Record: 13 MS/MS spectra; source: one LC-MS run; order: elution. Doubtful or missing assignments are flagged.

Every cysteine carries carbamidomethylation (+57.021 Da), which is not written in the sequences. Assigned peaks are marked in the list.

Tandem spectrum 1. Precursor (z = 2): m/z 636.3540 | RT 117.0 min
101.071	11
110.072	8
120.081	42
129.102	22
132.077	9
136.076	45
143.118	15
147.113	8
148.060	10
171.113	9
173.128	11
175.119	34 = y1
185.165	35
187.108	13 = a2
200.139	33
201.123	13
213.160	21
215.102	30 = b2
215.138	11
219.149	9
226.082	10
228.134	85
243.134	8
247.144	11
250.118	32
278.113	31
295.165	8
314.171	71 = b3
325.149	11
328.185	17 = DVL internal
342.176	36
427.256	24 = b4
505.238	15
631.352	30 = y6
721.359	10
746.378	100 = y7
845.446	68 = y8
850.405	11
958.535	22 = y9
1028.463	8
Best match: VDVLVN[Deamidated]NAGITR
ID confidence: high, 98%

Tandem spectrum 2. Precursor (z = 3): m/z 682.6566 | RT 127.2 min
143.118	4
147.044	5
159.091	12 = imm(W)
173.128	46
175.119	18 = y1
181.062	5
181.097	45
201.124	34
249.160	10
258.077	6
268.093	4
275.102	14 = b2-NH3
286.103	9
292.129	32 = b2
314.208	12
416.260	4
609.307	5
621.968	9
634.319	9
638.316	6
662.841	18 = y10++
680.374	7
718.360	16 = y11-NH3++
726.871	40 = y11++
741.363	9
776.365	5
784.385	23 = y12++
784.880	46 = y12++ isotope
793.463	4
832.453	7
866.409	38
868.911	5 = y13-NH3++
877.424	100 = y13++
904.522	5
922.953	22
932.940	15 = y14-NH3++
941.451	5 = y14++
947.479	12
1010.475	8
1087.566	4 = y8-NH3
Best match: YQWDQGYFQQEIQRR at M+1
ID confidence: fairly high, 90%

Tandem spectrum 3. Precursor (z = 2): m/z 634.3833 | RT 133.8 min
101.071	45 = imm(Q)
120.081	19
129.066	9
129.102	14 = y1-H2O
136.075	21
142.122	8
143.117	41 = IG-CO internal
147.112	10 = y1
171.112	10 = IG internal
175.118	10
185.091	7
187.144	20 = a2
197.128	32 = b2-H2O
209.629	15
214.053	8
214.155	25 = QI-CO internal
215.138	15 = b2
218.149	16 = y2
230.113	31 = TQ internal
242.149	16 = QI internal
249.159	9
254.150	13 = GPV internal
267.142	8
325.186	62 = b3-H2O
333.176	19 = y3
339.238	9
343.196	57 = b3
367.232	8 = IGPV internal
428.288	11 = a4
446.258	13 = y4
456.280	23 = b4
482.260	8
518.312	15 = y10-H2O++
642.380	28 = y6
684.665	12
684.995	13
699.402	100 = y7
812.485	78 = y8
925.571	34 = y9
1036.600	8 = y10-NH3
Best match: ITQIIGPVIDAK
ID confidence: high, 99%

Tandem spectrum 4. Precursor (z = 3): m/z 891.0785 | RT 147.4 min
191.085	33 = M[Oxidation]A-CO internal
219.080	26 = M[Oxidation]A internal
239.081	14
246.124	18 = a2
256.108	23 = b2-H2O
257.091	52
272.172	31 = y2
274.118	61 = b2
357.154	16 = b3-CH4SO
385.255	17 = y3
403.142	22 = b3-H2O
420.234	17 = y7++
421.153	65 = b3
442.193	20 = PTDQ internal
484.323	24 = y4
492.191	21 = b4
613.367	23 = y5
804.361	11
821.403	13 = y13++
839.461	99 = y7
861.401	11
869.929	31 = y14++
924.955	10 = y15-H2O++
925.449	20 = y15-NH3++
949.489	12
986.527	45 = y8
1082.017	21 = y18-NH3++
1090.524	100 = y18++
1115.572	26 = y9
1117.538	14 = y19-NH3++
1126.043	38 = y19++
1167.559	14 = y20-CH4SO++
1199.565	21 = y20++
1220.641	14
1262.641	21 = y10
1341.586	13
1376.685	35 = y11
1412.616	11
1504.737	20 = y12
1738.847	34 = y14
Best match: AW[Oxidation]M[Oxidation]APTDQPHQNFEFPEEVLPR
ID confidence: medium, 75%

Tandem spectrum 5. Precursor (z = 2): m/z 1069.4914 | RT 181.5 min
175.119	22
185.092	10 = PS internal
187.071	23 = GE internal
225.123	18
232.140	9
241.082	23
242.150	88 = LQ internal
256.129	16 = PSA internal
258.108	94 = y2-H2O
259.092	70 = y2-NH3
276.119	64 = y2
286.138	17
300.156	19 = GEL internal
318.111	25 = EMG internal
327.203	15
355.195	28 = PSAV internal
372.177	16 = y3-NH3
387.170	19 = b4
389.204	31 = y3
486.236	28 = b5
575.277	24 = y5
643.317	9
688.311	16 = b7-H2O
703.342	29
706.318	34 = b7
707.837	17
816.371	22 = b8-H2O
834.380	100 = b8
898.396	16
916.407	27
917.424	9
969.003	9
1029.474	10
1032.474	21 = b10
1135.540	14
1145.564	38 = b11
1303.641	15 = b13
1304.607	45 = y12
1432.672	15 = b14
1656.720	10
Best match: MPSAVGYQPTLGTEMGELQE
ID confidence: high, 99%

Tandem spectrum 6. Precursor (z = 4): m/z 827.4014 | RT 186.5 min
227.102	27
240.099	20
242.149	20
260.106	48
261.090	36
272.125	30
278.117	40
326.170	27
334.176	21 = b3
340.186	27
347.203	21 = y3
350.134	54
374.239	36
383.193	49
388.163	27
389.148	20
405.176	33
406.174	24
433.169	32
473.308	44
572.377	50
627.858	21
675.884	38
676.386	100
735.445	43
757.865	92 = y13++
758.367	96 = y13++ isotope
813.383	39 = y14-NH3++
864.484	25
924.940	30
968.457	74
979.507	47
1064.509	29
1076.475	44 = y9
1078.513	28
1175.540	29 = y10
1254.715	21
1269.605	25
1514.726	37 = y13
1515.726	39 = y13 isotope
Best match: GIYPAVDPLDSTSTMLQPEIVGQEHYDTAR at M+3
ID confidence: low, 55%
Alternative assignments: GIYPAVDPLDSTSTMLQ[Deamidated]PEIVGQEHYDTAR at M+2, very low, 5%
Either deamidation, or the instrument picked a heavier isotope.

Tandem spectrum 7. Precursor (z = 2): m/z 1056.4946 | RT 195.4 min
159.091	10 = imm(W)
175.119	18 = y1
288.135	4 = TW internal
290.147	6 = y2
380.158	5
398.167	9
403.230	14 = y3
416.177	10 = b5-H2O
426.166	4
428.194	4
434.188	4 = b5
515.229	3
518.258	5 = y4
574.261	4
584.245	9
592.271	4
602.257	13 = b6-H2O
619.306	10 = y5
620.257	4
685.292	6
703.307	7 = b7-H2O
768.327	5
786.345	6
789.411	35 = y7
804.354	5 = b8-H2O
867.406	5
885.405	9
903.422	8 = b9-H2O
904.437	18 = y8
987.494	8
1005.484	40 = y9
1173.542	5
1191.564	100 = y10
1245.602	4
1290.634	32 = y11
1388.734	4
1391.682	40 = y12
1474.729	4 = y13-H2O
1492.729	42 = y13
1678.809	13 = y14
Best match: SSTGTWTTVWTDGLTDLDR
ID confidence: high, 99%

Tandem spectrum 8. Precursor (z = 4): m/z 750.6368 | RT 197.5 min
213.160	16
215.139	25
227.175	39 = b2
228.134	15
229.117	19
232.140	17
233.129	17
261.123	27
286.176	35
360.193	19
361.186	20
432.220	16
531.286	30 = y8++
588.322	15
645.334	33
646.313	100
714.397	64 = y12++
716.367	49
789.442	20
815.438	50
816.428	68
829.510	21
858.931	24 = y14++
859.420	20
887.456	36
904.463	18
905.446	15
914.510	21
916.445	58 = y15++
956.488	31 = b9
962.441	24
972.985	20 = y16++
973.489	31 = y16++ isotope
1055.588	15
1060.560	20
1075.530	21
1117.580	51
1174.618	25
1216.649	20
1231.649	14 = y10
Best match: LIVTLDGEDVIDCEPVIGYLHR[Methyl]GME[Methyl]K
ID confidence: very low, 20%
Alternative assignments: LIVTLDGEDVIDCEPVIGYLHRGME[Methyl]K[Methyl], very low, 10%
Localization is not certain.

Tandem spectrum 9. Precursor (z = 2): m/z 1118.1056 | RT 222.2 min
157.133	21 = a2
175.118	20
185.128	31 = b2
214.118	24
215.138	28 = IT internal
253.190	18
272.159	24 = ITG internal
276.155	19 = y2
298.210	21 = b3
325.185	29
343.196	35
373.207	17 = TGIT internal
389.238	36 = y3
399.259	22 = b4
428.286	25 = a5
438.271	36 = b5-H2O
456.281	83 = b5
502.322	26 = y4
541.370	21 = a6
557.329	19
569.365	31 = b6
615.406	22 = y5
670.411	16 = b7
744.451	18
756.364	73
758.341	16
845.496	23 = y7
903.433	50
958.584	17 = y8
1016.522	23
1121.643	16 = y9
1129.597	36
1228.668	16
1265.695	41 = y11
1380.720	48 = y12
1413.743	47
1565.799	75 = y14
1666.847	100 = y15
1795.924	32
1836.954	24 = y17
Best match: ALITGITGQDGSYLSE[Methyl]LLLEK
ID confidence: medium, 65%

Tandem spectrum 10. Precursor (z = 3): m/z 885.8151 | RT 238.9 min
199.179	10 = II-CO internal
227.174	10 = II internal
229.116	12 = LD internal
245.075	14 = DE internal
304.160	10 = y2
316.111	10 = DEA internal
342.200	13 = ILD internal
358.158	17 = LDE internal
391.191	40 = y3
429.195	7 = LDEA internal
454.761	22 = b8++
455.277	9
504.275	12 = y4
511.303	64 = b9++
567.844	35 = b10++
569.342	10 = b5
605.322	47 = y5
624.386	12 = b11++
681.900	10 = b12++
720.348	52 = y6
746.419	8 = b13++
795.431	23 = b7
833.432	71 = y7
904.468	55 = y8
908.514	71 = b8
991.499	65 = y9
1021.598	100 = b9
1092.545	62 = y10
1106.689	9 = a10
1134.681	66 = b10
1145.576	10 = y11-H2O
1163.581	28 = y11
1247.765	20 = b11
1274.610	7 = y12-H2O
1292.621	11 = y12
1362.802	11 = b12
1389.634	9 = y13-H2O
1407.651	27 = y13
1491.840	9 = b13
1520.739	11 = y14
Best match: AIIRDPEILILDEATSALDTLSER at M+1
ID confidence: high, 99%

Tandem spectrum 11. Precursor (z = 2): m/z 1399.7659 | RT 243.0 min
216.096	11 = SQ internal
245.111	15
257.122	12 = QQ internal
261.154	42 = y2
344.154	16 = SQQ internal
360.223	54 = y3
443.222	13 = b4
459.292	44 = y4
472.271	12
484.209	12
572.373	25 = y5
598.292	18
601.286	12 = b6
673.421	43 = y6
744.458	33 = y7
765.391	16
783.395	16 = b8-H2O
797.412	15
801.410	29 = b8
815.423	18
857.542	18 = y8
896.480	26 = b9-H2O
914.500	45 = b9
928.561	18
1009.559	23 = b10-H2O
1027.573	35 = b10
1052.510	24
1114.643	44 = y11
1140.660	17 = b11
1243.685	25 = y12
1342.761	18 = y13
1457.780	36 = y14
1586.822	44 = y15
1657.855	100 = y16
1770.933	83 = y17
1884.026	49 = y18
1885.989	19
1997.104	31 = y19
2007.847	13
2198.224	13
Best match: VSQQSASLLIIAEDVEGEALATLVVNK at M+1
ID confidence: high, 99%

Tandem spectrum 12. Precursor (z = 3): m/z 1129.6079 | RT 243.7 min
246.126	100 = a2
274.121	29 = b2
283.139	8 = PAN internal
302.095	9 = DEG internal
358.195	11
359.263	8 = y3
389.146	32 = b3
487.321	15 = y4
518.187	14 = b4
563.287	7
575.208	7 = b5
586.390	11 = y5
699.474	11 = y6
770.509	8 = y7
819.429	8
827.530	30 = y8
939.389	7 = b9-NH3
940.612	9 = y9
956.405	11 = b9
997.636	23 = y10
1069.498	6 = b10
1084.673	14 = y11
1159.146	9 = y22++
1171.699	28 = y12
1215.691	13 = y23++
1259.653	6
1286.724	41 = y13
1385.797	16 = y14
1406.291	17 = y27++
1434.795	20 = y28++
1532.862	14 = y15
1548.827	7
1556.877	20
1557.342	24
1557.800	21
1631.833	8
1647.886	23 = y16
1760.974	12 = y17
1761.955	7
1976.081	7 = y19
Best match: CIDEGPANVILDLSKIDFVDSSGLGALVQLVK at M+1
ID confidence: high, 99%

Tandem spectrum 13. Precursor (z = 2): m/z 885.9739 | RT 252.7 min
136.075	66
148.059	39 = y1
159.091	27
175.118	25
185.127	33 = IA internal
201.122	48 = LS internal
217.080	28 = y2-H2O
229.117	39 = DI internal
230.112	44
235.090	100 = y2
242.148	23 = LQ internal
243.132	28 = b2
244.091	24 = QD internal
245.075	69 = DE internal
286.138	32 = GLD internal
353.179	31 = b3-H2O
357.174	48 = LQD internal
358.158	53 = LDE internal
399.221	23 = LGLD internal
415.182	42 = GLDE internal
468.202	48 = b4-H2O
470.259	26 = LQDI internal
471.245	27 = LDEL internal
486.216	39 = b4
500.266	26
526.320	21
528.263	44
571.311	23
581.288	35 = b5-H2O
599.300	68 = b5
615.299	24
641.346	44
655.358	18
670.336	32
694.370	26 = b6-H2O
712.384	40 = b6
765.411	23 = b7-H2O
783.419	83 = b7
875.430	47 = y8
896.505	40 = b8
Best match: ELQDIIAILGLDELSE
ID confidence: high, 99%

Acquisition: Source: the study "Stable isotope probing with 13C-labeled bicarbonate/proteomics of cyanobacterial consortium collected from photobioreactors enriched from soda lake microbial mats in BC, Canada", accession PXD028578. The sample under study is from Phormidium sp. OSCR. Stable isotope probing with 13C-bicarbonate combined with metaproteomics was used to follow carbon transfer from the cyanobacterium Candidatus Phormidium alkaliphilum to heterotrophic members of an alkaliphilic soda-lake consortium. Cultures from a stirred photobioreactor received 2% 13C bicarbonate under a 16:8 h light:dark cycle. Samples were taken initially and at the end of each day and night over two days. The sample: material: cell pellet; treatment: 13C-bicarbonate (2% 13C); setting: stirred photobioreactor, 16:8 h light:dark. Digestion was done with trypsin. Fragment spectra were generated by HCD and measured on Q Exactive.